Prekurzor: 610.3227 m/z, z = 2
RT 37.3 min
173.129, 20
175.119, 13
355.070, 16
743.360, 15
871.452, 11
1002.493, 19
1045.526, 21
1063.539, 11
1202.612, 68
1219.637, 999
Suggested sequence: SIMKWNRER (60%); another sequence or form (40%)
Interpreted peaks:
1219.637	p
1045.526	b8
173.129	a2
1002.493	y7-NH3
743.360	b6-NH3
175.119	y1
871.452	y6-NH3

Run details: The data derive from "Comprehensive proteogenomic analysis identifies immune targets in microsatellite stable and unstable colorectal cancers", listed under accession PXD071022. Organism(s): Homo sapiens. Recorded for this sample: material: primary tumor tissue (colon); clinical group: colorectal adenocarcinoma; extract: HLA class I peptides (W6/32 immunoprecipitation). Undigested sample; no protease applied. The data come from Orbitrap Ascend.